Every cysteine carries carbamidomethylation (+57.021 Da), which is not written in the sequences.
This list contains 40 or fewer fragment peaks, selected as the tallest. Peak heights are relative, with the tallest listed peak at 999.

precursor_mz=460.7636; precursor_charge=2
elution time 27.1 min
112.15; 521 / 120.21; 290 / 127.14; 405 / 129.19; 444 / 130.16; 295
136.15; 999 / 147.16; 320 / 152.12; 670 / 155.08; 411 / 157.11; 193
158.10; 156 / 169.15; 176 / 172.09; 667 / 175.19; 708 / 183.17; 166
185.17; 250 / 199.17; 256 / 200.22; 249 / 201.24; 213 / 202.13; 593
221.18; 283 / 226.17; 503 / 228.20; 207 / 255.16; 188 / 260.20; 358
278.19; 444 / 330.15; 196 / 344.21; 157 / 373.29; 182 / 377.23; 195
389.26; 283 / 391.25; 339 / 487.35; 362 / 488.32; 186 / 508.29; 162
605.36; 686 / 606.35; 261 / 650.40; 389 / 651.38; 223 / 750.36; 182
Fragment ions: 147.16: y1, 260.20: y2, 373.29: y3, 487.35: y4, 650.40: y5, 172.09: b2, 129.19: y1-H2O, 155.08: b2-NH3, 136.15: Imm-Y
Best candidate: GNVYNLLK
Confidence: 99%
Modifications: none; Monoisotopic mass: 919.5127 Da; Backbone bonds with an ion: 6 of 7; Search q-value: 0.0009; Protein match: N-acetyl-alpha-D-glucosaminyl-diphospho-ditrans,octacis-undecaprenol 4-epimerase (gnu, Q8X7P7); Position in protein: 171-178; Taxon: Escherichia coli; Precursor neutral mass: 919.513 Da

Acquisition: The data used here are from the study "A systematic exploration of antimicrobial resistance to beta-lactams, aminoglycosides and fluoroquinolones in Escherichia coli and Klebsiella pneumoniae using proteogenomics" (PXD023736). The sample was taken from Escherichia coli. Experimental condition: material: cell pellet; medium: Mueller-Hinton II broth; time: overnight culture. Digestion enzyme: trypsin. Data were collected with HCD fragmentation on Orbitrap Fusion Lumos. Fragment m/z values are accurate only to about 0.5.